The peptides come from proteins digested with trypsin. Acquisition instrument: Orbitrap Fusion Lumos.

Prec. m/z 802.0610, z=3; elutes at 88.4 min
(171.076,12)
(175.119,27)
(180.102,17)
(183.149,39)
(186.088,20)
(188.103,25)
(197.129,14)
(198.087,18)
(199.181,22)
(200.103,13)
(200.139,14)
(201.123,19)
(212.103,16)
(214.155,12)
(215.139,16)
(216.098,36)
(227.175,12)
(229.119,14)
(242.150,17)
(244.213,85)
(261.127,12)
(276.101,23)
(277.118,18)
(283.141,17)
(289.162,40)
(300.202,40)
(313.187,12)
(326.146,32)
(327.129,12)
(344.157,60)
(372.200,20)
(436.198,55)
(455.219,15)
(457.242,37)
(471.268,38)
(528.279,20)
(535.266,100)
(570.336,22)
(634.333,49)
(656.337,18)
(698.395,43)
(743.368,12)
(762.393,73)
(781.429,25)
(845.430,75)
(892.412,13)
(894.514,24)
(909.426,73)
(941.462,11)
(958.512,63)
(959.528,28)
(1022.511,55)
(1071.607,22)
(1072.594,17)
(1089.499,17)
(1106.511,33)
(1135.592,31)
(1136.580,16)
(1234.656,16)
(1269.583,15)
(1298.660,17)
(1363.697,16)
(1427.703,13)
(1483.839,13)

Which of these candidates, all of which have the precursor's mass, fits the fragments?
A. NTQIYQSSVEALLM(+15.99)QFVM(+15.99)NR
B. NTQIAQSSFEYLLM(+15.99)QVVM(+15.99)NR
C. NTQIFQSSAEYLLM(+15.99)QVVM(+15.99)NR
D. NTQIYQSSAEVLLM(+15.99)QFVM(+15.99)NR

The answer is B, NTQIAQSSFEYLLM(+15.99)QVVM(+15.99)NR.

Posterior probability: 0.99
Fragment ions: 175.12 is y1, 188.10 is a2, 198.09 is b2-H2O, 199.18 is int LL-CO, 200.10 is int AQ, 214.16 is int QI-CO, 216.10 is b2, 227.18 is int LL, 242.15 is int QI, 261.13 is int LM(+15.99), 276.10 is int M(+15.99)Q, 277.12 is int FE, 289.16 is y2, 313.19 is int QIA, 326.15 is b3-H2O, 327.13 is b3-NH3, 344.16 is b3, 372.20 is y3-CH4SO, 436.20 is y3, 455.22 is y7 2+, 457.24 is b4, 471.27 is y4-CH4SO, 528.28 is b5, 535.27 is y4, 570.34 is y5-CH4SO, 634.33 is y5, 656.34 is b6, 698.40 is y6-CH4SO, 743.37 is b7, 762.39 is y6, 845.43 is y7-CH4SO, 909.43 is y7, 958.51 is y8-CH4SO, 1022.51 is y8, 1106.51 is b10, 1135.59 is y9, 1234.66 is y10-CH4SO, 1269.58 is b11, 1298.66 is y10, 1363.70 is y11-CH4SO, 1427.70 is y11